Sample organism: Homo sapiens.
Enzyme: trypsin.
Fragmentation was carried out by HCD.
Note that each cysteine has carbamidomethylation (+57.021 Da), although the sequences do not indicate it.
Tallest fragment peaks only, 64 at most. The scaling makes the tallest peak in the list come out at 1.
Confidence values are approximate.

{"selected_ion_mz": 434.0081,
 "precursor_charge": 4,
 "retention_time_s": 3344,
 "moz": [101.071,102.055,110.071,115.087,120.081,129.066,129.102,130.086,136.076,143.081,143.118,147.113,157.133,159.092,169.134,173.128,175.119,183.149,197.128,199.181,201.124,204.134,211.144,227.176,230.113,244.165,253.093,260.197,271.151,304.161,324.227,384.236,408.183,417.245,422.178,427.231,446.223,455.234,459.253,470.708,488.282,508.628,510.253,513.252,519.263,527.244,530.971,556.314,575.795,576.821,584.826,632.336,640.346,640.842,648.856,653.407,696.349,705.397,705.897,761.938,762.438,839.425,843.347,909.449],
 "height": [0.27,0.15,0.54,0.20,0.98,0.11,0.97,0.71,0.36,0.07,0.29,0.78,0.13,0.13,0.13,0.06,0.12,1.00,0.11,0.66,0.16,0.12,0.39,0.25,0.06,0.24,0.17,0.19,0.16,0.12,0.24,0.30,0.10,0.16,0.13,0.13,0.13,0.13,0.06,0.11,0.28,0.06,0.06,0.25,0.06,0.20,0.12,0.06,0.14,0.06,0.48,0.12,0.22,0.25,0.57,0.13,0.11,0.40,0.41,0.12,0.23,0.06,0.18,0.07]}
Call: PILLQGHERSITQIK [confident, 99%]
Modifications: none | Calculated monoisotopic mass: 1731.9996 Da | Error: +2.2 ppm | Share of listed intensity explained: 49% | Taxon: Homo sapiens
Peak identities:
147.113 y1
260.197 y2
556.314 y9++
584.826 y10++
648.856 y11++
705.397 y12++
761.938 y13++
211.144 b2
324.227 b3
129.102 y1-H2O
130.086 y1-NH3
640.346 y11-NH3++
183.149 a2
101.071 Q immonium
102.055 E immonium
110.071 H immonium
640.842 y11-NH3++ M+1
705.897 y12++ M+1